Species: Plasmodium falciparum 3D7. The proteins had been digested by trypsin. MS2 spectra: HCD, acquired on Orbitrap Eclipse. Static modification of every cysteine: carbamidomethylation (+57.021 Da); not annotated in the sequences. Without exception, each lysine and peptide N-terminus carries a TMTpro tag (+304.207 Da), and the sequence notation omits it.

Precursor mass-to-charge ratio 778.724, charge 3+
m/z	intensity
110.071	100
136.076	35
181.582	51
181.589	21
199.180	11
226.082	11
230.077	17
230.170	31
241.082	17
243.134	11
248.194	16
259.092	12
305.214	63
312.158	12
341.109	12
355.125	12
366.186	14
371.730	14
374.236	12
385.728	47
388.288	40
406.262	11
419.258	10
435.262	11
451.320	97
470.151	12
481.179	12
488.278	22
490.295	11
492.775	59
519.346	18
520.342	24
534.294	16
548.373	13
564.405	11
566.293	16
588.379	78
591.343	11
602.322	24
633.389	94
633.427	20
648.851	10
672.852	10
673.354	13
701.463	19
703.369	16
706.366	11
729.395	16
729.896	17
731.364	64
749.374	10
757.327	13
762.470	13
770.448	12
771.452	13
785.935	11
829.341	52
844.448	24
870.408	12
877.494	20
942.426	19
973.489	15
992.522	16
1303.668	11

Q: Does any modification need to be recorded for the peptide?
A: The answer is yes: oxidation on M7 and phosphorylation on S13.

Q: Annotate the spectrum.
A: [(451.320, "y1"), (406.262, "b1"), (519.346, "b2"), (633.389, "b3"), (770.448, "b4"), (385.728, "b4++"), (435.262, "b5++"), (492.775, "b6++"), (566.293, "b7++"), (942.426, "b13++"), (520.342, "y2-H3PO4"), (633.427, "y3-H3PO4"), (762.470, "y4-H3PO4"), (877.494, "y5-H3PO4"), (992.522, "y6-H3PO4"), (110.071, "immonium H"), (305.214, "tag ion")]

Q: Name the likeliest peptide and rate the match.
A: TLNHVDM[+15.9949]LDDELS[+79.9663]K (very high)

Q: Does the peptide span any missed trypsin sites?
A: No site was missed.

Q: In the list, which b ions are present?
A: b1, b2, b3, b4, b5, b6, b7 and b13.